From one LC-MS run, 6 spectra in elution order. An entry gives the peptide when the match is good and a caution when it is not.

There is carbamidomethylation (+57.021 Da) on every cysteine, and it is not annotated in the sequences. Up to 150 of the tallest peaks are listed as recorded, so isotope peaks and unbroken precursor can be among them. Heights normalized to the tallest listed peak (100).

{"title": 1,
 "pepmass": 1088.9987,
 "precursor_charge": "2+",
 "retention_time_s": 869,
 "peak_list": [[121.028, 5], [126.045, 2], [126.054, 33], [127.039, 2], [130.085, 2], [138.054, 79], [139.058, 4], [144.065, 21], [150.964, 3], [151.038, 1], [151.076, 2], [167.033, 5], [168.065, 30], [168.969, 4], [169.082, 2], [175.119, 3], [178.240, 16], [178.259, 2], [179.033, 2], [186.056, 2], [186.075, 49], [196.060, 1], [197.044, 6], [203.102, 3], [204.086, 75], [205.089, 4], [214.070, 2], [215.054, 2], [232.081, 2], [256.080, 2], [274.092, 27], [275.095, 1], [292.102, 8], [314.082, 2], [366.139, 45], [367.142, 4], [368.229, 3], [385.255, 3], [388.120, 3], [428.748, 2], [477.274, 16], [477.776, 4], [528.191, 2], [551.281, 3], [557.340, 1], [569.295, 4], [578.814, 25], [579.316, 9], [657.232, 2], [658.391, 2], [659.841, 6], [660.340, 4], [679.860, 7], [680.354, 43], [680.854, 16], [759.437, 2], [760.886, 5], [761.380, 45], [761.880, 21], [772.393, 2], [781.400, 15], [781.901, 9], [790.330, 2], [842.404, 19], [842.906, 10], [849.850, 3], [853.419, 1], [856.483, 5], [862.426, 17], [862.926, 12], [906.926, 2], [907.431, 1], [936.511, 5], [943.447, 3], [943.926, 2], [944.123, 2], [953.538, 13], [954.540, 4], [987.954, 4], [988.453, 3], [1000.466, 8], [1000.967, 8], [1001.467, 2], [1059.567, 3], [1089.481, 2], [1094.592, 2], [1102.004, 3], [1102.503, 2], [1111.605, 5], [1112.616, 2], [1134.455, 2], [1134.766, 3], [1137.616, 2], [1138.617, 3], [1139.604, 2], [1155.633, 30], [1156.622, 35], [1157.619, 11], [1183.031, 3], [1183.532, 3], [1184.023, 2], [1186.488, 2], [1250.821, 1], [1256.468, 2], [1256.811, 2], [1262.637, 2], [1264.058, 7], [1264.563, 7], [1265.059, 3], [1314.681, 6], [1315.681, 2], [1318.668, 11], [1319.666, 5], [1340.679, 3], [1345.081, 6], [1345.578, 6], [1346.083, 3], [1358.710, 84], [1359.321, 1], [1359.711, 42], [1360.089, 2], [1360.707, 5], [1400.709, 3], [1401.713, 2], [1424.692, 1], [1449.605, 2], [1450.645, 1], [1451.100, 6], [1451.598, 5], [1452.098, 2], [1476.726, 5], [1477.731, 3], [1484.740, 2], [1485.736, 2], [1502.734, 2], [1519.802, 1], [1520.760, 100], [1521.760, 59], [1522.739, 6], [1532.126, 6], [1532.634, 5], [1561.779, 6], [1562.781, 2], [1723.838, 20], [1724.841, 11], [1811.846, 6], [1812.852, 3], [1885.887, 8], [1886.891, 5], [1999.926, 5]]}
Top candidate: TTPPTTATPIR plus O-linked sugar of composition HexNAc2Hex2NeuAc1 (+1021.360 Da), site not determined (good)
Peak assignments: 138.054 = oxonium HexNAc fragment | 139.058 = oxonium HexNAc fragment isotope | 144.065 = oxonium HexNAc fragment | 168.065 = oxonium HexNAc-2H2O | 175.119 = y1 | 186.075 = oxonium HexNAc-H2O | 203.102 = b2 | 204.086 = oxonium HexNAc | 205.089 = oxonium HexNAc isotope | 274.092 = oxonium NeuAc-H2O | 275.095 = oxonium NeuAc-H2O isotope | 292.102 = oxonium NeuAc | 366.139 = oxonium HexHexNAc | 367.142 = oxonium HexHexNAc isotope | 368.229 = y3-NH3 | 385.255 = y3 | 428.748 = y8^2+ | 477.274 = y9^2+ | 477.776 = y9^2+ isotope | 528.191 = oxonium Hex2HexNAc | 569.295 = int(PPTTAT) | 657.232 = oxonium HexHexNAcNeuAc | 658.391 = y6 | 679.860 = Y1^2+ | 759.437 = y7 | 856.483 = y8 | 936.511 = y9-NH3 | 953.538 = y9 | 954.540 = y9 isotope | 1155.633 = Y0 | 1358.710 = Y1 | 1359.711 = Y1 isotope | 1360.707 = Y1 2nd isotope

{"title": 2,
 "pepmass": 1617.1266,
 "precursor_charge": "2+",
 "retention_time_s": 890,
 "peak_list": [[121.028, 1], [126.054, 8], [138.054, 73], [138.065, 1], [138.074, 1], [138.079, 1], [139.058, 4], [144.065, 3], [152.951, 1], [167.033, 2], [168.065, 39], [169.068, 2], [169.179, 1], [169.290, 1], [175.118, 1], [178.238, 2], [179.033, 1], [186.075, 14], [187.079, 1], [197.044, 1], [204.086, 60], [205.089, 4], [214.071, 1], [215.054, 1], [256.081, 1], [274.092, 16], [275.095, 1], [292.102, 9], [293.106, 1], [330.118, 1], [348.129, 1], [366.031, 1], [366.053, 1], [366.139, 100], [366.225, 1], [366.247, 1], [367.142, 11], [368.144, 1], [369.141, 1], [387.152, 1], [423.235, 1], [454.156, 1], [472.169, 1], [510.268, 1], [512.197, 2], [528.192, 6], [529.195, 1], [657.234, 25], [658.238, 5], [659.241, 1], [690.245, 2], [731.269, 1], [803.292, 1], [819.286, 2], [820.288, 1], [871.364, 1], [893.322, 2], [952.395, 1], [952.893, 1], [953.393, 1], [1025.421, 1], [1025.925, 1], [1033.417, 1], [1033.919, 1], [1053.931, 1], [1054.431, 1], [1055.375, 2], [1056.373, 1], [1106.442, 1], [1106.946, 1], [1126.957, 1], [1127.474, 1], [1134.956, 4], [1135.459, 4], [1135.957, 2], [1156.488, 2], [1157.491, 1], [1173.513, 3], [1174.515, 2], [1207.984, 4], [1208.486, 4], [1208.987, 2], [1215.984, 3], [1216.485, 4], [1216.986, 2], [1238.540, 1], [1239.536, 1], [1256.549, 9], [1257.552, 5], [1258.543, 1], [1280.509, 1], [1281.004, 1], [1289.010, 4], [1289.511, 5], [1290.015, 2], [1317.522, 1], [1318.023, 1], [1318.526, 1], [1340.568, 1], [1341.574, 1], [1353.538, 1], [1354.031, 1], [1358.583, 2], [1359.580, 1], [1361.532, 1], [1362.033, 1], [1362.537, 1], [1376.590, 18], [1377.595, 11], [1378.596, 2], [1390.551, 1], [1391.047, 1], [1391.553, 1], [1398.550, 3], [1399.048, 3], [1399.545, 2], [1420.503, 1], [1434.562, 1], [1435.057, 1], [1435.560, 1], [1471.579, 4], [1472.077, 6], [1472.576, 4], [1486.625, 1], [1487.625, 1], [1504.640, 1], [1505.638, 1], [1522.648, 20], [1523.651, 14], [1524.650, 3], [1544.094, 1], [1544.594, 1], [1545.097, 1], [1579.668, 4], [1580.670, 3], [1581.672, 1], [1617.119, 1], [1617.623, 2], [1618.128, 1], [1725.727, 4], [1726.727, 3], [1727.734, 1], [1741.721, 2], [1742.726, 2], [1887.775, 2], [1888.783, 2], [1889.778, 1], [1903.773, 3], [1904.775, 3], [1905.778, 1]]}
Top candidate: unassigned

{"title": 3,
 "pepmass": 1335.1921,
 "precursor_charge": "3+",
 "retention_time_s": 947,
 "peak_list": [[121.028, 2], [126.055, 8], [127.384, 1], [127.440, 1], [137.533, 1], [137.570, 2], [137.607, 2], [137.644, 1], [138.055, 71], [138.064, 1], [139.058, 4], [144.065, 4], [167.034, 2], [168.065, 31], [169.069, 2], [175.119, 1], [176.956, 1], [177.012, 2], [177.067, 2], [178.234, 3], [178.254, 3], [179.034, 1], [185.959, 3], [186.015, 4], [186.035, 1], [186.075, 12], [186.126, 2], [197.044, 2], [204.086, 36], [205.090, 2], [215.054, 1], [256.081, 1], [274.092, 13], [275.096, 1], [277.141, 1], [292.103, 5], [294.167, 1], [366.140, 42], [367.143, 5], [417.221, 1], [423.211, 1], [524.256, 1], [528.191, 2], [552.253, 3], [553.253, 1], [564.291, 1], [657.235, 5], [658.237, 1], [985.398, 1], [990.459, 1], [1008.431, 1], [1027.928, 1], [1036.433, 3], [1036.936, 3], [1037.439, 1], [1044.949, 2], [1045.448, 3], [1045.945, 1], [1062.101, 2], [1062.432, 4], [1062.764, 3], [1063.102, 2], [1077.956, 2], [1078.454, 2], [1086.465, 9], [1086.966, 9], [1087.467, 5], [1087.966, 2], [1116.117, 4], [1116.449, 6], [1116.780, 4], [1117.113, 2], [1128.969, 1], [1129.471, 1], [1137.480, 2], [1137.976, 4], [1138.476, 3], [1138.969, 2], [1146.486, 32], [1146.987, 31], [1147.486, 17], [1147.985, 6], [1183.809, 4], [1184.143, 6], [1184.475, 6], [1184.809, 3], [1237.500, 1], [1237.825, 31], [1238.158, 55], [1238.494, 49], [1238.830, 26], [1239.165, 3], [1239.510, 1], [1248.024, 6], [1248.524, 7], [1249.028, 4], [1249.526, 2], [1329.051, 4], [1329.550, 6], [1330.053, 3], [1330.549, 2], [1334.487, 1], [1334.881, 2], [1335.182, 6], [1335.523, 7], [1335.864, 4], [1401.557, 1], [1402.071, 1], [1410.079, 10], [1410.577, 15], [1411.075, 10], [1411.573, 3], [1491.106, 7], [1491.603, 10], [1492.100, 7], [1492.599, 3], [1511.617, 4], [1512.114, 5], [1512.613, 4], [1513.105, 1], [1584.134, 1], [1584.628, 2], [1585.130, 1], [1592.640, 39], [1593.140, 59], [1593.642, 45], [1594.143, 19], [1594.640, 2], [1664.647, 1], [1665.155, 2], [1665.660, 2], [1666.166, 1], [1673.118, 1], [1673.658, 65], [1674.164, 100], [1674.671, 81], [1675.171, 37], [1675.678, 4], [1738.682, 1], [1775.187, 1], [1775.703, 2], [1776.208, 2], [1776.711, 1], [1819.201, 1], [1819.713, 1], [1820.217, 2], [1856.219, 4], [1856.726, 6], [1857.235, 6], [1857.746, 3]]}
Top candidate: RHEEGHMLN[Glycan:HexNAc4Hex5NeuAc1]CTCFGQGR at M+1 (good)
Chemical formula: C156H248N36O80S3
Monoisotopic mass: 4001.5607 Da
Intensity explained: 35%
Backbone bonds with an ion: 8 of 16
Peak assignments: 138.055 = oxonium HexNAc fragment | 139.058 = oxonium HexNAc fragment isotope | 144.065 = oxonium HexNAc fragment | 168.065 = oxonium HexNAc-2H2O | 169.069 = oxonium HexNAc-2H2O isotope | 175.119 = y1 | 186.075 = oxonium HexNAc-H2O | 204.086 = oxonium HexNAc | 205.090 = oxonium HexNAc isotope | 274.092 = oxonium NeuAc-H2O | 275.096 = oxonium NeuAc-H2O isotope | 277.141 = b2-NH3 | 292.103 = oxonium NeuAc | 294.167 = b2 | 366.140 = oxonium HexHexNAc | 367.143 = oxonium HexHexNAc isotope | 417.221 = y4 | 423.211 = b3 | 524.256 = a4 | 528.191 = oxonium Hex2HexNAc | 552.253 = b4 | 553.253 = b4 isotope | 564.291 = y5 | 657.235 = oxonium HexHexNAcNeuAc | 658.237 = oxonium HexHexNAcNeuAc isotope | 985.398 = y8 | 990.459 = b8 | 1044.949 = Y0^2+ | 1045.448 = Y0^2+ isotope | 1045.945 = Y0^2+ 2nd isotope | 1146.486 = Y1^2+ | 1146.987 = Y1^2+ isotope | 1147.486 = Y1^2+ 2nd isotope | 1147.985 = Y1^2+ 3rd isotope | 1248.024 = Y2^2+ | 1248.524 = Y2^2+ isotope | 1249.028 = Y2^2+ 2nd isotope | 1249.526 = Y2^2+ 3rd isotope | 1329.051 = Y3^2+ | 1329.550 = Y3^2+ isotope | 1330.053 = Y3^2+ 2nd isotope | 1330.549 = Y3^2+ 3rd isotope | 1410.079 = Y4^2+ | 1410.577 = Y4^2+ isotope | 1411.075 = Y4^2+ 2nd isotope | 1411.573 = Y4^2+ 3rd isotope | 1491.106 = Y5^2+ | 1491.603 = Y5^2+ isotope | 1492.100 = Y5^2+ 2nd isotope | 1492.599 = Y5^2+ 3rd isotope

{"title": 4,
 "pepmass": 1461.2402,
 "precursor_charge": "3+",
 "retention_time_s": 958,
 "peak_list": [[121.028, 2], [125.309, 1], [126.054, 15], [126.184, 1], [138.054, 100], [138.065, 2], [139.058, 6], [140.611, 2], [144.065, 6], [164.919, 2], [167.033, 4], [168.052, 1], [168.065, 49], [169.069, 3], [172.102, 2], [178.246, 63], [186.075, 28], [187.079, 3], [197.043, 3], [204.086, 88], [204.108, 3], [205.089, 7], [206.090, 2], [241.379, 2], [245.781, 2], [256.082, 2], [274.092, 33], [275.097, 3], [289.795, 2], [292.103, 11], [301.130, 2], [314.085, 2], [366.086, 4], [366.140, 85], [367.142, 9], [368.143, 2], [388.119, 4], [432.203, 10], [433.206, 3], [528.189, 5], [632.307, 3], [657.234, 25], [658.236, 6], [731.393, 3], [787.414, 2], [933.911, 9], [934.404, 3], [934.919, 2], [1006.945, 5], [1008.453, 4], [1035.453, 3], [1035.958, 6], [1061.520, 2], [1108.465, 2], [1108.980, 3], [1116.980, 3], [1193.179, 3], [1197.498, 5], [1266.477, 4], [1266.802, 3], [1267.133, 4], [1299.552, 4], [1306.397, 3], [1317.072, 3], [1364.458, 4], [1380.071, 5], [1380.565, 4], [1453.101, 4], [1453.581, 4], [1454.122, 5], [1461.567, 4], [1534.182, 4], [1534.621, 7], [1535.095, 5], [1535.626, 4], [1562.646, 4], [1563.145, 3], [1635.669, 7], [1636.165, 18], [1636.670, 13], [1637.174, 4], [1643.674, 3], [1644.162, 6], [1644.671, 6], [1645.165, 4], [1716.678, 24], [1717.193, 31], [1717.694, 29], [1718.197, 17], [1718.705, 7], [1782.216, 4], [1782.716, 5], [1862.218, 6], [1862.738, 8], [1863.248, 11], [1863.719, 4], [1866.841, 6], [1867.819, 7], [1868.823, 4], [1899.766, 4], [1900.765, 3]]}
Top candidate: HYTN[Glycan:HexNAc5Hex6Fuc1NeuAc2]SSQDVTVPCR at M+2 (good)
Chemical formula: C172H275N29O100S
Monoisotopic mass: 4378.7046 Da
Intensity explained: 54%
Backbone bonds with an ion: 5 of 13
Peak assignments: 138.054 = oxonium HexNAc fragment | 139.058 = oxonium HexNAc fragment isotope | 144.065 = oxonium HexNAc fragment | 168.065 = oxonium HexNAc-2H2O | 169.069 = oxonium HexNAc-2H2O isotope | 186.075 = oxonium HexNAc-H2O | 187.079 = oxonium HexNAc-H2O isotope | 204.086 = oxonium HexNAc | 205.089 = oxonium HexNAc isotope | 274.092 = oxonium NeuAc-H2O | 275.097 = oxonium NeuAc-H2O isotope | 292.103 = oxonium NeuAc | 301.130 = b2 | 366.140 = oxonium HexHexNAc | 367.142 = oxonium HexHexNAc isotope | 368.143 = oxonium HexHexNAc 2nd isotope | 432.203 = y3 | 433.206 = y3 isotope | 528.189 = oxonium Hex2HexNAc | 632.307 = y5 | 657.234 = oxonium HexHexNAcNeuAc | 658.236 = oxonium HexHexNAcNeuAc isotope | 731.393 = y6 | 933.911 = Y1^2+ | 1006.945 = Y1+Fuc^2+ | 1035.453 = Y2^2+ | 1035.958 = Y2^2+ isotope | 1061.520 = y9 | 1108.465 = Y2+Fuc^2+ | 1197.498 = Y4^2+ | 1866.841 = Y1

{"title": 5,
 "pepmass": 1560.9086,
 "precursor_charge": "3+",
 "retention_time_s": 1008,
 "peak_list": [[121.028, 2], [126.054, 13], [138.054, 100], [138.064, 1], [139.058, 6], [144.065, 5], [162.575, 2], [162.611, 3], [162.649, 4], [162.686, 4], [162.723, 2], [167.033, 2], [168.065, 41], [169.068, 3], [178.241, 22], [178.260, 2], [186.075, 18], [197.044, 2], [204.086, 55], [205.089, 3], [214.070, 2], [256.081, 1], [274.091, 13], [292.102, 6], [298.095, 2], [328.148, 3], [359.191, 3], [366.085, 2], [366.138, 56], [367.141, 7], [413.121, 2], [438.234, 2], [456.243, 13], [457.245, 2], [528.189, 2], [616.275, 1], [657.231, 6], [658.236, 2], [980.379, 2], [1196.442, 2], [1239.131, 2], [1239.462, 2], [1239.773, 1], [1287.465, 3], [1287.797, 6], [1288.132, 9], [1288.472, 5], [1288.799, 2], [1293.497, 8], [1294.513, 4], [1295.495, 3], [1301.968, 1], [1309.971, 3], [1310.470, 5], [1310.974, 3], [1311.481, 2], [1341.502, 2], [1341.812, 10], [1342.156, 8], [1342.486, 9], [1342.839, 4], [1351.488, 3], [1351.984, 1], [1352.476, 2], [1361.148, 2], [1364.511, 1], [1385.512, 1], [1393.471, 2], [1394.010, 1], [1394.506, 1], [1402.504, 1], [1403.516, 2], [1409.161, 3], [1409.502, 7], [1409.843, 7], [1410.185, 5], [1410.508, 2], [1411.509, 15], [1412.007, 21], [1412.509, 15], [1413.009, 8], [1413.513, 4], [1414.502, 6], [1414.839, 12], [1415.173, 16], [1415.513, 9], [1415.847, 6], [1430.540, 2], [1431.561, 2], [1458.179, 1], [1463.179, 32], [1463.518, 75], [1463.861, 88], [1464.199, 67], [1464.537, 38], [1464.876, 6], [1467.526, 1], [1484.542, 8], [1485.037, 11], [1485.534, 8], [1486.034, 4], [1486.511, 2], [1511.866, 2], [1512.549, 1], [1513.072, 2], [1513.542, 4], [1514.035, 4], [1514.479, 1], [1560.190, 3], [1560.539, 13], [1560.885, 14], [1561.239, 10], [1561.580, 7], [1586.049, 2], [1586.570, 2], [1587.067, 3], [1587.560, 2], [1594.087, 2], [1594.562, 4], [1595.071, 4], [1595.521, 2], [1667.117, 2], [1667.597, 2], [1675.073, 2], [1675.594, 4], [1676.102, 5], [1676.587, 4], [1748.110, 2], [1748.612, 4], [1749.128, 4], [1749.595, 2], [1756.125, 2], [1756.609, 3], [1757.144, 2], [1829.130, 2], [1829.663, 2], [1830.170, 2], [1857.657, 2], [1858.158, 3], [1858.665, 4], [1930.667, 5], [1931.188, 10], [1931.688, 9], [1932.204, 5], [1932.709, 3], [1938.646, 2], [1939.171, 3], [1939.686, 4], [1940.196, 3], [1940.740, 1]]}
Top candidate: HCDGN[Glycan:HexNAc4Hex5Fuc1NeuAc1]VSSCGDHPSEGCFCPPDK at M+2 (good)
Chemical formula: C182H280N38O97S4
Monoisotopic mass: 4677.7028 Da
Intensity explained: 39%
Backbone bonds with an ion: 6 of 22
Peak assignments: 138.054 = oxonium HexNAc fragment | 139.058 = oxonium HexNAc fragment isotope | 144.065 = oxonium HexNAc fragment | 168.065 = oxonium HexNAc-2H2O | 169.068 = oxonium HexNAc-2H2O isotope | 186.075 = oxonium HexNAc-H2O | 204.086 = oxonium HexNAc | 205.089 = oxonium HexNAc isotope | 274.091 = oxonium NeuAc-H2O | 292.102 = oxonium NeuAc | 298.095 = b2 | 359.191 = y3 | 366.138 = oxonium HexHexNAc | 367.141 = oxonium HexHexNAc isotope | 413.121 = b3 | 438.234 = y4-H2O | 456.243 = y4 | 457.245 = y4 isotope | 528.189 = oxonium Hex2HexNAc | 616.275 = y5 | 657.231 = oxonium HexHexNAcNeuAc | 658.236 = oxonium HexHexNAcNeuAc isotope | 980.379 = y8 | 1309.971 = Y0^2+ | 1310.470 = Y0^2+ isotope | 1310.974 = Y0^2+ 2nd isotope | 1311.481 = Y0^2+ 3rd isotope | 1411.509 = Y1^2+ | 1412.007 = Y1^2+ isotope | 1412.509 = Y1^2+ 2nd isotope | 1413.009 = Y1^2+ 3rd isotope | 1484.542 = Y1+Fuc^2+ | 1485.037 = Y1+Fuc^2+ isotope | 1485.534 = Y1+Fuc^2+ 2nd isotope | 1486.034 = Y1+Fuc^2+ 3rd isotope | 1513.072 = Y2^2+ | 1594.087 = Y3^2+ | 1756.125 = Y5^2+

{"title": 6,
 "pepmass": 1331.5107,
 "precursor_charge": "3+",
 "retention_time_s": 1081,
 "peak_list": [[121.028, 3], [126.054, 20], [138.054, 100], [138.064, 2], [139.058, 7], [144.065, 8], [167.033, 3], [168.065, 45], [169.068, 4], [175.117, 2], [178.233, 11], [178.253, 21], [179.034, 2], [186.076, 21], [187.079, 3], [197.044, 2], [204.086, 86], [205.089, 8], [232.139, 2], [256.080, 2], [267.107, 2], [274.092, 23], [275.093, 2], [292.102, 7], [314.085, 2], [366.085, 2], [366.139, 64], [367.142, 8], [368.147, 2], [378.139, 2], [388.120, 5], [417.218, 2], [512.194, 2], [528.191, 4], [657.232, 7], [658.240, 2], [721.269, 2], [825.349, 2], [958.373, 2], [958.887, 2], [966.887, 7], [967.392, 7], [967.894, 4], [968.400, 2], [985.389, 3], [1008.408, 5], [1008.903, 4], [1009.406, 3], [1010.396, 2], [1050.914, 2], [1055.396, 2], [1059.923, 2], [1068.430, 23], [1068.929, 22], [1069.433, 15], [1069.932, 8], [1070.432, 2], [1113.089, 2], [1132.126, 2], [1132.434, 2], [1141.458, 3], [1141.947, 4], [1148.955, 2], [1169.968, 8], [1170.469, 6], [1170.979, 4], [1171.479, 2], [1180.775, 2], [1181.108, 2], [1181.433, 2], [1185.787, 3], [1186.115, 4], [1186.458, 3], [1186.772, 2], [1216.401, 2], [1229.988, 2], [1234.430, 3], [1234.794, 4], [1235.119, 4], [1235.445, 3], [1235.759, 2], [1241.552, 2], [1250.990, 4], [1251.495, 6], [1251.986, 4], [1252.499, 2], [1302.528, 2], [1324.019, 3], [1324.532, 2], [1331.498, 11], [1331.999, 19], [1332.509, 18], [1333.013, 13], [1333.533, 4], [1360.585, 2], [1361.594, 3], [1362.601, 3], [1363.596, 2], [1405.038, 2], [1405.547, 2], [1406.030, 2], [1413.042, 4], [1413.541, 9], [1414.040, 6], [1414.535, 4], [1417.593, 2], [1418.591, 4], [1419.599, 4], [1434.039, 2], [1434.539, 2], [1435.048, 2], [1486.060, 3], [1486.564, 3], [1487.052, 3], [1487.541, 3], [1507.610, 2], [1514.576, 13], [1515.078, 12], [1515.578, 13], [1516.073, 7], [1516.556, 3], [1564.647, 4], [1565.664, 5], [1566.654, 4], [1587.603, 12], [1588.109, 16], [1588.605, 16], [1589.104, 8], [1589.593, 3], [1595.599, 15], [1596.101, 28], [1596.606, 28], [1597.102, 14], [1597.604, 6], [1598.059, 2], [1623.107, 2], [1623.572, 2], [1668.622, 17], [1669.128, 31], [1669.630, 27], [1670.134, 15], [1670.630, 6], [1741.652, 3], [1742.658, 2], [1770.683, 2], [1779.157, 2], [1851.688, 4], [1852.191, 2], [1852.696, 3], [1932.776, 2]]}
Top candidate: HEEGHMLN[Glycan:HexNAc4Hex5Fuc1NeuAc1]CTCFGQGR (good)
Chemical formula: C156H246N32O83S3
Monoisotopic mass: 3991.5175 Da
Precursor error: -1.8 ppm
Intensity explained: 50%
Backbone bonds with an ion: 6 of 15
Peak assignments: 138.054 = oxonium HexNAc fragment | 139.058 = oxonium HexNAc fragment isotope | 144.065 = oxonium HexNAc fragment | 168.065 = oxonium HexNAc-2H2O | 169.068 = oxonium HexNAc-2H2O isotope | 175.117 = y1 | 186.076 = oxonium HexNAc-H2O | 187.079 = oxonium HexNAc-H2O isotope | 204.086 = oxonium HexNAc | 205.089 = oxonium HexNAc isotope | 232.139 = y2 | 267.107 = b2 | 274.092 = oxonium NeuAc-H2O | 275.093 = oxonium NeuAc-H2O isotope | 292.102 = oxonium NeuAc | 366.139 = oxonium HexHexNAc | 367.142 = oxonium HexHexNAc isotope | 368.147 = oxonium HexHexNAc 2nd isotope | 378.139 = b3-H2O | 417.218 = y4 | 512.194 = oxonium HexHexNAcFuc | 528.191 = oxonium Hex2HexNAc | 657.232 = oxonium HexHexNAcNeuAc | 658.240 = oxonium HexHexNAcNeuAc isotope | 721.269 = b6 | 966.887 = Y0^2+ | 967.392 = Y0^2+ isotope | 967.894 = Y0^2+ 2nd isotope | 968.400 = Y0^2+ 3rd isotope | 985.389 = y8 | 1068.430 = Y1^2+ | 1068.929 = Y1^2+ isotope | 1069.433 = Y1^2+ 2nd isotope | 1069.932 = Y1^2+ 3rd isotope | 1141.458 = Y1+Fuc^2+ | 1169.968 = Y2^2+ | 1170.469 = Y2^2+ isotope | 1170.979 = Y2^2+ 2nd isotope | 1171.479 = Y2^2+ 3rd isotope | 1250.990 = Y3^2+ | 1251.495 = Y3^2+ isotope | 1251.986 = Y3^2+ 2nd isotope | 1331.498 = p^3+ | 1413.042 = Y5^2+ | 1413.541 = Y5^2+ isotope | 1414.040 = Y5^2+ 2nd isotope | 1414.535 = Y5^2+ 3rd isotope | 1516.556 = b12 | 1741.652 = b15-NH3 | 1742.658 = b15-NH3 isotope | 1932.776 = Y0

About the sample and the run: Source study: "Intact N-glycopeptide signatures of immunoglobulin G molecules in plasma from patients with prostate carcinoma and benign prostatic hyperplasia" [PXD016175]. Digestion: trypsin. Data were collected with HCD fragmentation on Orbitrap Fusion Lumos.